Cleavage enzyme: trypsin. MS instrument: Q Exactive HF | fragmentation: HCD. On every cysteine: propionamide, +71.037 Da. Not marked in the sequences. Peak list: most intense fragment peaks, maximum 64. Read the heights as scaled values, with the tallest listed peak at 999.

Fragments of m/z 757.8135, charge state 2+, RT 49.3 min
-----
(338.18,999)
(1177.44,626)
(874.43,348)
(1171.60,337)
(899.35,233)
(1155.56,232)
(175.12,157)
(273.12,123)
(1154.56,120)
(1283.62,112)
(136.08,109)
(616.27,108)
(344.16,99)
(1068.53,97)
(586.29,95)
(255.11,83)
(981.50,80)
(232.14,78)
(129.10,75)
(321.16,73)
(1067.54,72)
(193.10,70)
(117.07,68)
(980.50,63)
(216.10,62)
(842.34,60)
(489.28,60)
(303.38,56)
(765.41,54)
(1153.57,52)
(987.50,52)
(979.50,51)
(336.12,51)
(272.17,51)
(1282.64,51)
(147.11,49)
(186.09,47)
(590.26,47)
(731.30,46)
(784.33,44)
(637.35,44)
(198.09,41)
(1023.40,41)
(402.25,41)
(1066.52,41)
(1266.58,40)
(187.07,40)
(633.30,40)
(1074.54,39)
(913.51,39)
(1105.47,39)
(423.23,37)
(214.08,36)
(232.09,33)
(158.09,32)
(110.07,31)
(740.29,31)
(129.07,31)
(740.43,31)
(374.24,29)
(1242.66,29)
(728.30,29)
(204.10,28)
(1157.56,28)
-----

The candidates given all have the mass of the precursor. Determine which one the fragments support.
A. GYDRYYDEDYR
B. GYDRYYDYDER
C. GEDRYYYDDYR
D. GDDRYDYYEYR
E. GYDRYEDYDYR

Answer: E

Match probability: 0.99
Peak identities:
| m/z | ion |
|---|---|
| 136.08 | imm(Y) |
| 158.09 | y1-NH3 |
| 175.12 | y1 |
| 193.10 | a2 |
| 321.16 | y2-NH3 |
| 336.12 | b3 |
| 338.18 | y2 |
| 590.26 | y8++ |
| 616.27 | y4 |
| 731.30 | y5 |
| 784.33 | b6 |
| 842.34 | y6-H2O |
| 899.35 | b7 |
| 1023.40 | y7 |
| 1177.44 | b9 |